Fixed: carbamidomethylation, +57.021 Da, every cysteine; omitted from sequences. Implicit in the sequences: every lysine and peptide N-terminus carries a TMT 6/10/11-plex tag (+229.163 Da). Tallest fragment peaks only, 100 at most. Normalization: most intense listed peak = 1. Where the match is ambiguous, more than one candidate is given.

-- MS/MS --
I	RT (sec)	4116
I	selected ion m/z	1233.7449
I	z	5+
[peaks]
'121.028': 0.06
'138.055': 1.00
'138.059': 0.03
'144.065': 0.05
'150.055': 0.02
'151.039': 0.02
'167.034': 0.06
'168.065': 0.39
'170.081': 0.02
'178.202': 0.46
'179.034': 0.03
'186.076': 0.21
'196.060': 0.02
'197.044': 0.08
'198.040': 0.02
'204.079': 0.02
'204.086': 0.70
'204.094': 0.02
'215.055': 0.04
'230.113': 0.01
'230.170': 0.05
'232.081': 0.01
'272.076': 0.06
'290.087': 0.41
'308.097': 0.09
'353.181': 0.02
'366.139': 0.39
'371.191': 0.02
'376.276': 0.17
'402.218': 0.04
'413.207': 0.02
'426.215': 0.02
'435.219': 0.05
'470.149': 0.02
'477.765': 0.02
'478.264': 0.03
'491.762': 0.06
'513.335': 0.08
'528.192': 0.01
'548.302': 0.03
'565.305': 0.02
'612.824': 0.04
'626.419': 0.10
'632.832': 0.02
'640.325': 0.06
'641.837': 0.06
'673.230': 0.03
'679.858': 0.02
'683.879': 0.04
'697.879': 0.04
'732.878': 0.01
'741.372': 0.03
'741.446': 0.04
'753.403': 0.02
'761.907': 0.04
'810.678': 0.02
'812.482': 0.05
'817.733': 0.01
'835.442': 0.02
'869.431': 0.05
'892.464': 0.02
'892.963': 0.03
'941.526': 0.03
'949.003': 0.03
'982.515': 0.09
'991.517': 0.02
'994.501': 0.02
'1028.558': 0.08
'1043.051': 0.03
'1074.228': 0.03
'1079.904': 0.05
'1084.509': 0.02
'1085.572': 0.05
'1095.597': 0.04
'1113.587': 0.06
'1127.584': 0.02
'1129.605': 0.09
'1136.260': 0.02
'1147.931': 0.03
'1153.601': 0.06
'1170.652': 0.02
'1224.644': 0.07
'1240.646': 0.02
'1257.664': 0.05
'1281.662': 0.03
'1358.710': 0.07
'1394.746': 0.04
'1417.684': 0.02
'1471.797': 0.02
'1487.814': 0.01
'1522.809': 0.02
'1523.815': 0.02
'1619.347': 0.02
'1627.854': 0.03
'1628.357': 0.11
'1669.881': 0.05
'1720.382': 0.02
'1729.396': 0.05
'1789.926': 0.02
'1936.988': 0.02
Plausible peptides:
#1 GDTHTQILEGLQFN[Glycan:HexNAc5Hex6NeuGc3]LTQTSEADIHK picked at isotope +1	0.90
Modifications: an N-glycan of composition HexNAc5Hex6NeuGc3 on N14 | Formula: C245[13C]8H406N44[15N]2O129 | Share of listed intensity explained: 75% | Cleavages seen: 22 of 24
Fragment annotation:
138.06	HexNAc fragment oxonium
204.09	HexNAc oxonium
290.09	NeuGc-H2O oxonium
366.14	HexHexNAc oxonium
168.07	HexNAc-2H2O oxonium
186.08	HexNAc-H2O oxonium
376.28	y1
1628.36	Y0(2+) 13C
626.42	y3
1129.61	y8
982.52	b7
308.10	NeuGc oxonium
513.34	y2
1028.56	y7
1358.71	y10
1224.64	b9
491.76	b7(2+)
640.33	b4
144.07	HexNAc fragment oxonium
435.22	b6(2+)
812.48	y5
1729.40	Y1(2+)
1085.57	Y0(3+)
1257.66	y9
869.43	b6
230.17	tag ion
1669.88	b13
741.45	y4
402.22	b2
1095.60	b8
612.82	b9(2+)
761.91	b12(2+)
1394.75	b11
697.88	b11(2+)
548.30	b8(2+)
941.53	y6
1627.85	Y0(2+)
1281.66	b10
949.00	b15(2+)
741.37	b5
892.96	b14(2+) 13C
1523.82	b12 13C
1240.65	y9-17
565.31	y8(2+)
1522.81	b12
426.22	b6-18(2+)
1471.80	y11
835.44	b13(2+)
679.86	y10(2+)
371.19	b5(2+)
892.46	b14(2+)
528.19	Hex2HexNAc oxonium
230.11	internal-TQ

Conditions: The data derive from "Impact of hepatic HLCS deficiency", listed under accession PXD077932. In terms of species, the sample is from Mus musculus. Recorded for this sample: run type: fraction series; material: liver; genotype: Hlcs floxed; time: 24 h fasted; tmt mix: eGFP-injected control and iCre-injected Hlcs liver knockout; fraction: 13. The digestion used trypsin. Fragmentation: HCD; instrument: Orbitrap Fusion Lumos.